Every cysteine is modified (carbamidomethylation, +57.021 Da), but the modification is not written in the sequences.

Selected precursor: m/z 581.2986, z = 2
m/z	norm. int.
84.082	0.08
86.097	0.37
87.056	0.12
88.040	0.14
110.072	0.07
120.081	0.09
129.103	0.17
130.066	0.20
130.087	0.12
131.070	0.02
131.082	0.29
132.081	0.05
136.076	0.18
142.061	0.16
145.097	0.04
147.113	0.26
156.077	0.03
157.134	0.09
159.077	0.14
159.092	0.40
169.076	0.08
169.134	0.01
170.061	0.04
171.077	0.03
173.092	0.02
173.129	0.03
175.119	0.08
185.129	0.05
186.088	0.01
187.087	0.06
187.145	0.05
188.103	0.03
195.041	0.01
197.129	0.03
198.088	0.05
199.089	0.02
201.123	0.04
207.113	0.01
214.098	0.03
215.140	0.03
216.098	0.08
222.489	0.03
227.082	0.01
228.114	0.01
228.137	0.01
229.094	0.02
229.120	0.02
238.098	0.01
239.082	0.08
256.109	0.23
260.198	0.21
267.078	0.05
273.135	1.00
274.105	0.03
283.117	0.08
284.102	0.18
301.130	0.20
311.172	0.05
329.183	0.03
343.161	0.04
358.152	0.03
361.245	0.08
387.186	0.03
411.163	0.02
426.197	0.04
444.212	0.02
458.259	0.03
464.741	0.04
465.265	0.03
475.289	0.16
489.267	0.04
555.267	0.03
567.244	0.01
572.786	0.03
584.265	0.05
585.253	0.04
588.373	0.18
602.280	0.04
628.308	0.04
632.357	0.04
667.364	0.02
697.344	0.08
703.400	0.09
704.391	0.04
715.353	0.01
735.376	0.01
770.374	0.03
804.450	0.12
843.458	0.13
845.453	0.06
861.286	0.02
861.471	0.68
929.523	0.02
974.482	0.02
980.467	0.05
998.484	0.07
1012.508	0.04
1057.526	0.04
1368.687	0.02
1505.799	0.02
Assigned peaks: 147.113 = y(1); 260.198 = y(2); 361.245 = y(3); 475.289 = y(4); 588.373 = y(5); 703.400 = y(6); 804.450 = y(7); 861.471 = y(8); 301.130 = b(2); 358.152 = b(3); 129.103 = y(1)-18; 130.087 = y(1)-17; 458.259 = y(4)-17; 843.458 = y(8)-18; 283.117 = b(2)-18; 284.102 = b(2)-17; 87.056 = a(1); 273.135 = a(2); 572.786 = precursor-17^2; 131.082 = int. GT-28; 159.077 = int. GT; 187.145 = int. TI-28; 188.103 = int. NT-28; 197.129 = int. TI-18; 198.088 = int. NT-18; 201.123 = int. DI-28; 215.140 = int. TI; 216.098 = int. NT; 228.137 = int. IN; 229.120 = int. DI; 274.105 = int. GTD; 311.172 = int. INT-18; 329.183 = int. INT; 343.161 = int. DIN; 387.186 = int. GTDI; 444.212 = int. TDIN; 84.082 = imm(K-17); 86.097 = imm(L/I); 88.040 = imm(D); 159.092 = imm(W)
Putative IDs:
  NWGTDINTIK (0.99)
Mods: none
Formula: C51H80N14O17
Monoisotopic mass: 1160.5826 Da
Precursor mass error: +0.1 ppm
Matched intensity: 67%
Cleavages seen: 8 of 9
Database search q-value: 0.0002
Protein: Glutamate pyruvate transaminase (SMACR_06144, A0A8S8ZJI5)
Residues: 203-212
Measured neutral mass: 1160.583 Da
Residues the ladder does not order: N1-W2

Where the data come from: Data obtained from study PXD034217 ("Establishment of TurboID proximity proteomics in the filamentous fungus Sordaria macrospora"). Origin (species): Sordaria macrospora. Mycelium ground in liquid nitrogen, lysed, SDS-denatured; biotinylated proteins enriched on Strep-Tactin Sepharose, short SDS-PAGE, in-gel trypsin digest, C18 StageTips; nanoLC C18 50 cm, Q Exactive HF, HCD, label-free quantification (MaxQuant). Sample conditions: material: mycelium; medium: Sordaria Westergaard's medium with 50 nM biotin and 40 mg/L arginine; time: 4 days growth; treatment: biotin boost 10 µM, 30 min; extract: biotin affinity purification (Strep-Tactin). Digested with trypsin. Data were collected on Q Exactive HF. Fragment peaks have been charge-reduced to 1+ wherever their charge could be determined.